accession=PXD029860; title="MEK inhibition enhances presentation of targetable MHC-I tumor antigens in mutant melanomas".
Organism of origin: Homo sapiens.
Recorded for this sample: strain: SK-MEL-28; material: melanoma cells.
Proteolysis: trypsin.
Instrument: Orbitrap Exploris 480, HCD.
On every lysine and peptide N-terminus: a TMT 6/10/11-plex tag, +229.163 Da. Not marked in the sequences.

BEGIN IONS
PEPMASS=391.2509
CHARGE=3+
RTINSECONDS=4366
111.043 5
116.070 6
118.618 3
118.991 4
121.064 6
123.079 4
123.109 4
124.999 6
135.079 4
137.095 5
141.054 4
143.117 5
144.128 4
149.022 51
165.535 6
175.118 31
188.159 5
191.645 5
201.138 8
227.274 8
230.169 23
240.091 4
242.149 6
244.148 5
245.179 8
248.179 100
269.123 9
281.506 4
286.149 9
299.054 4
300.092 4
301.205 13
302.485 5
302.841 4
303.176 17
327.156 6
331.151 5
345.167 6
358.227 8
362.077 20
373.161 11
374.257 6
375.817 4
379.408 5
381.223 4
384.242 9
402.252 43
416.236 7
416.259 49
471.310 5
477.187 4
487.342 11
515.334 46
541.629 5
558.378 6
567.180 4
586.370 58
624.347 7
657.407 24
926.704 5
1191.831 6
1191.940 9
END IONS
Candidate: ATLAAVLQR
Estimated confidence: 0.99
Modifications: only the fixed ones
Calculated monoisotopic mass: 1170.7287 Da
Precursor mass error: +1.8 ppm
Share of listed intensity explained: 46%
Bond coverage: 8 of 8
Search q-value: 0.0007
Protein: Hexokinase-2 (HK2, P52789)
Taxon: Homo sapiens
Observed mass: 1170.731 Da
Residues the ladder does not order: none
Peak annotations:
- 175.118: y1
- 230.169: tag ion
- 242.149: int(LQ)
- 286.149: y2-NH3
- 301.205: b1
- 303.176: y2
- 374.257: a2
- 384.242: b2-H2O
- 402.252: b2
- 416.259: y3
- 487.342: a3
- 515.334: b3
- 558.378: a4
- 586.370: b4
- 657.407: b5